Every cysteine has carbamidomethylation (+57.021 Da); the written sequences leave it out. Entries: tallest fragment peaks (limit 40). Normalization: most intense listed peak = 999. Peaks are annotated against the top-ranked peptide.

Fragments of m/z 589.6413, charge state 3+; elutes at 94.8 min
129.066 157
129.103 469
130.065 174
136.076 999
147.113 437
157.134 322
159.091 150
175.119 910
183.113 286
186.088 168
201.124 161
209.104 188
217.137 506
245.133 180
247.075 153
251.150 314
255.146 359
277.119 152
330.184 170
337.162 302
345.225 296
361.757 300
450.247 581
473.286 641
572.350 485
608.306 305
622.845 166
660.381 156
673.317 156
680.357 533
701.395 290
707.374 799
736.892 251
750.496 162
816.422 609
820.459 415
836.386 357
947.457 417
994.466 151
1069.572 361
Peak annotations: 175.119 is y1 +R; 345.225 is y3 +AV; 473.286 is y4 +Q; 572.350 is y5 +V; 701.395 is y6 +E; 816.422 is y7 +D; 947.457 is y8 +M; 251.150 is b2 +LH; 608.306 is b5 +IDE; 707.374 is b6 +V; 820.459 is b7 +L
Rank 1: LHIDEVLMDEVQAVR [99%]
Molecular formula: C76H127N21O25S
Precursor mass error: -0.7 ppm
Intensity explained: 39%
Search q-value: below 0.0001
Measured neutral mass: 1765.902 Da
Order not fixed by the main ion series: L1-H2, I3-E5, A13-V14

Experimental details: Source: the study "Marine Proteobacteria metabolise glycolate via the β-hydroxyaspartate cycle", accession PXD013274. The sample material stems from Paracoccus denitrificans PD1222. Experimental condition: strain: PD1222; material: cells; time: mid-exponential phase; extract: SDS lysate, tryptic peptides (SP3). Proteolytic enzyme: trypsin. Recorded on Q Exactive.